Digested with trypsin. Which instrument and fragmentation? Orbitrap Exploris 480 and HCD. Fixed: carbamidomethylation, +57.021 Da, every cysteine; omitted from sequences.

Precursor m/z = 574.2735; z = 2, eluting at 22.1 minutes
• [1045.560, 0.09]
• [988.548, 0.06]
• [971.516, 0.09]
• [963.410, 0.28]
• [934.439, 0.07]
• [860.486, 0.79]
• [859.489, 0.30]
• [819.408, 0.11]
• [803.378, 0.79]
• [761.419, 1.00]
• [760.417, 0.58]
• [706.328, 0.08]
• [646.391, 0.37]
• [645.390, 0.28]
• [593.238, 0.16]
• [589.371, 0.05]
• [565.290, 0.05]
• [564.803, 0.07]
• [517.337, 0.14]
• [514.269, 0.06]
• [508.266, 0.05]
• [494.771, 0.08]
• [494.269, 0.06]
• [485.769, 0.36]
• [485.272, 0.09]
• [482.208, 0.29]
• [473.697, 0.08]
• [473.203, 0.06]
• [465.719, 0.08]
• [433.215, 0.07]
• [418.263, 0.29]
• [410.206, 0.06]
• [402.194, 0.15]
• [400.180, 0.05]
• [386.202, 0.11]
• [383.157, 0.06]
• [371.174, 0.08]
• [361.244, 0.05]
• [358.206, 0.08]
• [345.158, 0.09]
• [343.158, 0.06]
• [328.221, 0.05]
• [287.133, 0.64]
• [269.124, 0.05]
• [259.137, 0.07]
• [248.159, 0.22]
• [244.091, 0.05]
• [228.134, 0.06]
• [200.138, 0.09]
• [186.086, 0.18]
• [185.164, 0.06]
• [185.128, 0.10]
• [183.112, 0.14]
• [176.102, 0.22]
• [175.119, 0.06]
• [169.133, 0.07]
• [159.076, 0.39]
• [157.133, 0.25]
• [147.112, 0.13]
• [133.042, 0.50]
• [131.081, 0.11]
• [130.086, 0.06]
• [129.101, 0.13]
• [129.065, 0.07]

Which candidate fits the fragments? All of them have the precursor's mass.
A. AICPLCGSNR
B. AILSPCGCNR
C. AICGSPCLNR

Pick A, AICPLCGSNR. The b and y ion matches total 10 for A, 4 for B and 7 for C.

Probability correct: 99%
Annotation: 133.042 is C(cam) immonium | 157.133 is a2 | 175.119 is y1 | 185.128 is b2 | 345.158 is b3 | 371.174 is internal ICP | 402.194 is y7(2+) | 433.215 is y4 | 473.203 is y8-H2O(2+) | 473.697 is y8-NH3(2+) | 482.208 is y8(2+) | 593.238 is y5 | 706.328 is y6 | 803.378 is y7 | 963.410 is y8